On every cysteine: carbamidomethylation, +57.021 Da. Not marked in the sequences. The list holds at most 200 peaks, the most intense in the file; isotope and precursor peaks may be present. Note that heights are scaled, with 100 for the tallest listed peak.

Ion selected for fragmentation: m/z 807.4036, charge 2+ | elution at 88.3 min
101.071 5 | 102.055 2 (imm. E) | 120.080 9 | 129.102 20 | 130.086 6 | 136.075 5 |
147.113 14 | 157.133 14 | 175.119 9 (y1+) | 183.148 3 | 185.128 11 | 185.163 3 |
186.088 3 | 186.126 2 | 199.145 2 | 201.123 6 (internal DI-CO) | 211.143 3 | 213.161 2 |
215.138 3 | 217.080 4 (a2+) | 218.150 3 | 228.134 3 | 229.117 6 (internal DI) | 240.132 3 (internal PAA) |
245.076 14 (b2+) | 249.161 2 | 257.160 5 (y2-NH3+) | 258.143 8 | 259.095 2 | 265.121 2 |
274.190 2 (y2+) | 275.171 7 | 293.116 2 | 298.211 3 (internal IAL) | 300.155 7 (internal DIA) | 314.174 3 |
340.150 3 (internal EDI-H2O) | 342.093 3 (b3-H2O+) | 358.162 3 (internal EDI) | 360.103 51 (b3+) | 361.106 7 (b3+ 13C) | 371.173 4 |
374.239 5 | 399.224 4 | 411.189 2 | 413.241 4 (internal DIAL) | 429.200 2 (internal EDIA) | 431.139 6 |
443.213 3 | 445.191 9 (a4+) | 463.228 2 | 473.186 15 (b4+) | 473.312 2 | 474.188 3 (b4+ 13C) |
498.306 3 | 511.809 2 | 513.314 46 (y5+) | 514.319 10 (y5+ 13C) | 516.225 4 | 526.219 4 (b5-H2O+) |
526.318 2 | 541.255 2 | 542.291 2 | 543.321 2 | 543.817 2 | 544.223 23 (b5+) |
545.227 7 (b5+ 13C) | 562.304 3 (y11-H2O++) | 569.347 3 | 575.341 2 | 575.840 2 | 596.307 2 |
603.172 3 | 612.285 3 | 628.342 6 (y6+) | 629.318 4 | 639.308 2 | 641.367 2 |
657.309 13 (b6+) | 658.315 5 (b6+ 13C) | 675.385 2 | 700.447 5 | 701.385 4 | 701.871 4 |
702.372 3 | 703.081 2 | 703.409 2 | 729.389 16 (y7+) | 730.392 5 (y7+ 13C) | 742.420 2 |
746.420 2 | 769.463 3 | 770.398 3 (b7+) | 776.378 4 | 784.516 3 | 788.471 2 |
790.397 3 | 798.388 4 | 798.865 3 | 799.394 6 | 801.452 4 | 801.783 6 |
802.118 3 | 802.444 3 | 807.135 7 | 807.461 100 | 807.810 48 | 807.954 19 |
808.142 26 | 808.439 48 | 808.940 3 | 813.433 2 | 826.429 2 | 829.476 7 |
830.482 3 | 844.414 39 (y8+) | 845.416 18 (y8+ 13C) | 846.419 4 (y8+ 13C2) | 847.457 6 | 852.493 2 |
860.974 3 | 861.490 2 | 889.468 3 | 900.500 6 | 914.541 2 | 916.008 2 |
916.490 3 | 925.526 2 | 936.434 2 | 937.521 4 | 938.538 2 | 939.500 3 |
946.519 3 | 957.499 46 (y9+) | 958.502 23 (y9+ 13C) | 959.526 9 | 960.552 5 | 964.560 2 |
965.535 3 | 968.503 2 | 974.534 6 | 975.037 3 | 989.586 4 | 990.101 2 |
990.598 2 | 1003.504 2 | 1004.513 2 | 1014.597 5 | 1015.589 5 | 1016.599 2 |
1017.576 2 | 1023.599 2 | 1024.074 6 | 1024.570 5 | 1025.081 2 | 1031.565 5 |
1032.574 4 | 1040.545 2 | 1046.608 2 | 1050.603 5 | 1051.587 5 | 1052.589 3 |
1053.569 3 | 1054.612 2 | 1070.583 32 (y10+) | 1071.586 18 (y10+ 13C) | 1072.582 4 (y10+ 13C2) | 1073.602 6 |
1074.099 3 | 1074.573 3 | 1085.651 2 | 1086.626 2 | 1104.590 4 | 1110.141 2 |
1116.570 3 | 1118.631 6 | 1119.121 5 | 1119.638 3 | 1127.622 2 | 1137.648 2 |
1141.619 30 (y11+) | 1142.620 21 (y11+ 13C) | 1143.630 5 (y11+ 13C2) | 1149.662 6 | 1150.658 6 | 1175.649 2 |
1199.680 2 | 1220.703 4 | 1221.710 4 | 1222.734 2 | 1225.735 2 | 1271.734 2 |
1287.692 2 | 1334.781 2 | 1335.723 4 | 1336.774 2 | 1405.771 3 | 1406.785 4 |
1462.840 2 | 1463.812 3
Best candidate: DEDIALLDTDPAAVR
Certainty: 0.99
Lower-ranked matches: n/a
Mods: none
Elemental formula: C68H112N18O27
Calculated mass: 1612.7944 Da
Mass error: -1.1 ppm
Backbone bonds with an ion: 11 of 14
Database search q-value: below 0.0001
Protein: Aspartate--tRNA ligase (aspS, A0A415AG44)
Organism: Bacteroides intestinalis
Precursor neutral mass: 1612.793 Da
Looks chimeric with: AIEEPLRQIVANAGKEGAVVVQK (3+), giving 147.113: y1+; 185.128: b2+; 275.171: y2+; 374.239: y3+; 443.213: b4+; 829.476: y8+; 1014.597: y10+; 1149.662: b10+; 1199.680: y12+; 1220.703: b11+; 1405.771: b13+

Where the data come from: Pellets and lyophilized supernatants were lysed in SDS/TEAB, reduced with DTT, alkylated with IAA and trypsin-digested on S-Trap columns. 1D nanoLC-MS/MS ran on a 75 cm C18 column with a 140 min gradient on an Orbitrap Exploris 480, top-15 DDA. Protease used: trypsin. These are HCD spectra acquired on Orbitrap Exploris 480.